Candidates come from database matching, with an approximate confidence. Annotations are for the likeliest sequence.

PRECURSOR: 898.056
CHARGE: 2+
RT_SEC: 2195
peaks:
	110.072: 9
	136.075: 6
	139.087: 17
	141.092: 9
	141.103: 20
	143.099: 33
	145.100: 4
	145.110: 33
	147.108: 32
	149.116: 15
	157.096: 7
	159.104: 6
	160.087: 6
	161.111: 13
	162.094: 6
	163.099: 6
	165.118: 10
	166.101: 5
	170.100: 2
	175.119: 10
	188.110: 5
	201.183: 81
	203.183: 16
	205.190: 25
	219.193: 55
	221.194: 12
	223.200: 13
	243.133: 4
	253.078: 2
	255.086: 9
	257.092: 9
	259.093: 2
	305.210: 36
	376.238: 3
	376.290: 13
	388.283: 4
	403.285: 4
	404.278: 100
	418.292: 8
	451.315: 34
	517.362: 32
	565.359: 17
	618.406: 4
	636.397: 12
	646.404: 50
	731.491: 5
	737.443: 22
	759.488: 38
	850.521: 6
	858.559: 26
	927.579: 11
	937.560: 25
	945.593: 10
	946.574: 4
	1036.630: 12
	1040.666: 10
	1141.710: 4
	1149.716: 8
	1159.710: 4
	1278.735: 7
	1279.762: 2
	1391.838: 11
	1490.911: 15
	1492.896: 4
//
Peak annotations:
m/z 451.315: y1
m/z 565.359: y2
m/z 636.397: y3
m/z 737.443: y4
m/z 850.521: y5
m/z 937.560: y6
m/z 1036.630: y7
m/z 1149.716: y8
m/z 1278.735: y9
m/z 1391.838: y10
m/z 404.278: b1
m/z 517.362: b2
m/z 646.404: b3
m/z 759.488: b4
m/z 858.559: b5
m/z 945.593: b6
m/z 1159.710: b8
m/z 927.579: b6-H2O
m/z 1040.666: b7-H2O
m/z 1141.710: b8-H2O
m/z 376.290: a1
m/z 618.406: a3
m/z 731.491: a4
m/z 243.133: internal LE
m/z 305.210: whole tag
Call: [iTRAQ8plex]-VLELVSITANK[iTRAQ8plex], high
Mods: an iTRAQ 8-plex tag on the N-terminus and an iTRAQ 8-plex tag on K11
Molecular formula: C67[13C]14H143N19[15N]2O23
Backbone bonds with an ion: 10 of 10
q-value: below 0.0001
Neutral mass: 1794.097 Da

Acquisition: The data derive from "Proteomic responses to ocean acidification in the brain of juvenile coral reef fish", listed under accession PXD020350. The sample analysed here came from Acanthochromis polyacanthus. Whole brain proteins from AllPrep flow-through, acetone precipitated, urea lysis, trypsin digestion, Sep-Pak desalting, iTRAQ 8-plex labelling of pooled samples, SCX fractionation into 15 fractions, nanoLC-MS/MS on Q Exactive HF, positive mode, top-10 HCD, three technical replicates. Sample details: material: whole brain; time: juvenile, 5 weeks old; extract: protein, tryptic peptides, SCX fractionated; mixed channels: control and elevated CO2 (short-term, long-term, inter-generational) for sensitive and tolerant parental phenotypes. The protease used was trypsin. MS instrument: Q Exactive HF.